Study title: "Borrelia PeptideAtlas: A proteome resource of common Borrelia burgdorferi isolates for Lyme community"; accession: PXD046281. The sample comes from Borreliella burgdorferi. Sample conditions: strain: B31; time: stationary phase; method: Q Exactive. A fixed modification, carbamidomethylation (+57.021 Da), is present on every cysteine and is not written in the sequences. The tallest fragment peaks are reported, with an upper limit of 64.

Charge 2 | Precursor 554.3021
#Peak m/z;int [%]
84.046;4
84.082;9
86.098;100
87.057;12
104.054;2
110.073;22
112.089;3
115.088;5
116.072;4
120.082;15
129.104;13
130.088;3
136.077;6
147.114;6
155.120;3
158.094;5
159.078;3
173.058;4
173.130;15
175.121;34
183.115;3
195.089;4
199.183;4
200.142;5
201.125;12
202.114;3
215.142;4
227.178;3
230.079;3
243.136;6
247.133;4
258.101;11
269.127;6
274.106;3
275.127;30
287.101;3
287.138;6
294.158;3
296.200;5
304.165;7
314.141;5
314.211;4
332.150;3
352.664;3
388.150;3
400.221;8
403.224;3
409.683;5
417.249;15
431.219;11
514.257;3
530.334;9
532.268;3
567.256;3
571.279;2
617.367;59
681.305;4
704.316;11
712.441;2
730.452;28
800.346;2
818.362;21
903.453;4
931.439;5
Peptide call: (ac)-PFGFLVTER
ID confidence: 98%
Elemental formula: C53H78N12O14
Mass error: +12.3 ppm
Matched intensity: 43%
Bond coverage: 4 of 8
Residues whose order the peaks leave open: P1-F2, G3-F4, L5-T7
Ion assignments:
Imm-L/I: 86.098
y5: 617.367
y1: 175.121
GFLV internal: 417.249
Imm-F: 120.082
y2: 304.165
b2-H2O: 269.127
b2: 287.138
y1-NH3: 158.094
LVT-H2O internal: 296.200
Imm-E-H2O: 84.046
LVT internal: 314.211
Imm-R-NH3: 112.089